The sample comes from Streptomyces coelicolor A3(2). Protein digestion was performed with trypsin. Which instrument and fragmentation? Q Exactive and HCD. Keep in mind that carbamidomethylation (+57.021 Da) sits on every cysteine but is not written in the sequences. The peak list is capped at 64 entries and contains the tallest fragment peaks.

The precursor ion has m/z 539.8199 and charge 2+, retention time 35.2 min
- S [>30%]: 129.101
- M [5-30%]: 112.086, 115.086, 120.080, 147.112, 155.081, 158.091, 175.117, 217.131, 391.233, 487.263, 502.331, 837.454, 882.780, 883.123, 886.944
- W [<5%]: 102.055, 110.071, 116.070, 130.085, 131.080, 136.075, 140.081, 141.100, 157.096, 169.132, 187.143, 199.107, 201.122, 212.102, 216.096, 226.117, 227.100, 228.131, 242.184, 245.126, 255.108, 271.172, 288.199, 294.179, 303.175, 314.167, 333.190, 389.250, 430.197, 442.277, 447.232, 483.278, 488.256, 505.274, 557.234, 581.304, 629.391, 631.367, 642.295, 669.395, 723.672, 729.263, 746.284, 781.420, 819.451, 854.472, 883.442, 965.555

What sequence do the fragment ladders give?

The precursor m/z of 539.8199 at charge 2+ translates to a neutral mass of 1077.625 Da.

Series: y; read from: C-terminus; start: water plus a proton (19.018):
y1 147.112: +128.094 = K
y2 294.179: +147.067 = F
y3 391.233: +97.054 = P
y4 505.274: +114.041 = N
y(n) 837.454: +332.180 = a gap of unknown composition
y(n) 965.555: +128.101 = K
Difference between MH+ and the last y ion: 113.08 = L/I

The steps fix LK[332.180]NPFK, where a mass stands for residues that they leave open. Any L could be I.

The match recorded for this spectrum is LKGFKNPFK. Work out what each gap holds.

Gap 332.180 -> GFK (332.185)
Peptide mass: 1077.634 Da (calculated).

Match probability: 99%
Assigned peaks:
ion	m/z
y1-H2O	129.10
y7	837.45
y3	391.23
Imm-F	120.08
y1	147.11
y4-H2O	487.26
y1-NH3	130.09
y4	505.27
y2	294.18
b2	242.18
y8	965.56
y8^2	483.28